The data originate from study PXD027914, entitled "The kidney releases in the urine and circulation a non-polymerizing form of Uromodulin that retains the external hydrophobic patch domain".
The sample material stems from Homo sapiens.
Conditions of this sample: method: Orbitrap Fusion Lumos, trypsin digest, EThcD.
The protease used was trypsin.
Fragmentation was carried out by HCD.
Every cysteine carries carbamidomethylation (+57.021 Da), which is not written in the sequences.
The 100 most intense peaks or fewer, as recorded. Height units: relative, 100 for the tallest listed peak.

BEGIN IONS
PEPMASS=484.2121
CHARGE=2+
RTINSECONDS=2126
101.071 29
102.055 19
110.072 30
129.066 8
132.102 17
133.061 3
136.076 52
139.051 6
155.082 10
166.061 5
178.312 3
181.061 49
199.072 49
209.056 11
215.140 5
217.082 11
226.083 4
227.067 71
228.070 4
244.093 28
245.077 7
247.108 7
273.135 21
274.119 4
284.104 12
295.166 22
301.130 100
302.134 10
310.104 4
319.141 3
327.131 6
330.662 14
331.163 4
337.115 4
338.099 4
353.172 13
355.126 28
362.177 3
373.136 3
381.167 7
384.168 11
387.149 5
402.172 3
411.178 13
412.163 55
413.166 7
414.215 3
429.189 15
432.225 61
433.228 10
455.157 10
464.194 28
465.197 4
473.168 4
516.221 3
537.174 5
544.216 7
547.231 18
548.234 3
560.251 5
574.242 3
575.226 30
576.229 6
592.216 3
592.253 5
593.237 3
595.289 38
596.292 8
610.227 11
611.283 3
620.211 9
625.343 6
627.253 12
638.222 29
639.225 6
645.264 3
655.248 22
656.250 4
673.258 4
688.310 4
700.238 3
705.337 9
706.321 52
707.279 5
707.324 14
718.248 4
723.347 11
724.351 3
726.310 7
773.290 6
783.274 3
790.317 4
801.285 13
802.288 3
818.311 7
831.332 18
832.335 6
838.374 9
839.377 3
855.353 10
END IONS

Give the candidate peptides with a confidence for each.
EDQYHYL
P(correct): 0.99
Runners-up: nothing close

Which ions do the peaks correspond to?
132.102 y1, 295.166 y2, 432.225 y3, 595.289 y4, 723.347 y5, 362.177 y5 2+, 838.374 y6, 245.077 b2, 373.136 b3, 673.258 b5, 414.215 y3-H2O, 706.321 y5-NH3, 411.178 y6-NH3 2+, 227.067 b2-H2O, 355.126 b3-H2O, 655.248 b5-H2O, 818.311 b6-H2O, 102.055 a1, 217.082 a2, 645.264 a5, 429.189 internal-QYH, 464.194 internal-YHY, 544.216 internal-DQYH, 592.253 internal-QYHY, 101.071 immonium Q, 110.072 immonium H, 136.076 immonium Y, 228.070 b2-H2O iso1, 433.228 y3 iso1, 465.197 internal-YHY iso1, 596.292 y4 iso1, 656.250 b5-H2O iso1, 707.324 y5-NH3 iso1, 724.351 y5 iso1, 839.377 y6 iso1